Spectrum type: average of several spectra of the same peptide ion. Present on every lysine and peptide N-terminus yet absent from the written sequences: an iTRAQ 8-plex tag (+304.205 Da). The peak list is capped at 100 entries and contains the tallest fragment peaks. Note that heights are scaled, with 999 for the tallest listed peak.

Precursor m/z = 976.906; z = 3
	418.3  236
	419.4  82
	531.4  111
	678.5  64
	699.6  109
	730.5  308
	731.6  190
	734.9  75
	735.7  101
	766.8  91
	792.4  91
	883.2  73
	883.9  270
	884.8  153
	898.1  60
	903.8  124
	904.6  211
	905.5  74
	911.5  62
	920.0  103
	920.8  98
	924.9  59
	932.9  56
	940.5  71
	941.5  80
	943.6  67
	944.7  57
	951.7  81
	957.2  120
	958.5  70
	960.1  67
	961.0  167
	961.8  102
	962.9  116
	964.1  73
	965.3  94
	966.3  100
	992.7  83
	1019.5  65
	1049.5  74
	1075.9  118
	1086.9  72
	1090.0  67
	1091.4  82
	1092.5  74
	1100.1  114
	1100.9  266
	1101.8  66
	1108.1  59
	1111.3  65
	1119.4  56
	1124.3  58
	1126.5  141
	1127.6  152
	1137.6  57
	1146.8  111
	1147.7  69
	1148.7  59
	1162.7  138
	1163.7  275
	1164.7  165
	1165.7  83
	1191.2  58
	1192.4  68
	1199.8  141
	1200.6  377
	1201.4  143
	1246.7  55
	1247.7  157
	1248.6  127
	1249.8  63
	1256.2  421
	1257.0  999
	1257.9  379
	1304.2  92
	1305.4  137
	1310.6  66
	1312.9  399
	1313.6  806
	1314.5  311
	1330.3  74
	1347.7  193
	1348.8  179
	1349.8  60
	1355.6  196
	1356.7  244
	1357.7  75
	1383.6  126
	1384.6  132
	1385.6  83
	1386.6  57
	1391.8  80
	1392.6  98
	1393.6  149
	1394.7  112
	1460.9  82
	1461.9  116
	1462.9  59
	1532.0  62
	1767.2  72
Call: IIFTNVGNPHALGQKPLTFPR
Confidence: secure
Could also be: none found
Modified residues: only the fixed ones; Calculated mass: 2927.6959 Da
Marked peaks: y(6) = 730.5 | y(7) = 1162.7 | y(9) = 1347.7 | y(10) = 1460.9 | y(11) = 1532.0 | y(11)^2 = 766.8 | y(14)^2 = 940.5 | y(17)^2 = 1075.9 | y(18)^2 = 1126.5 | y(19)^2 = 1199.8 | b(1) = 418.3 | b(2) = 531.4 | b(3) = 678.5 | b(6) = 992.7 | b(7) = 1049.5 | b(8) = 1163.7 | b(10)^2 = 699.6 | b(11)^2 = 734.9 | b(15)^2 = 1100.1 | y(15)-H2O^2 = 960.1 | b(15)-H2O^2 = 1091.4 | b(14)^2 or y(13)^2 = 883.9 | y(20)^2 or b(18)^2 = 1256.2 | y(6) M+1 = 731.6 | b(8) M+1 = 1164.7 | y(9) M+1 = 1348.8

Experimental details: In terms of species, the sample is from Arabidopsis thaliana. Fragmentation technique: CID. Fragments were measured at unit resolution, so match them within 0.5 m/z.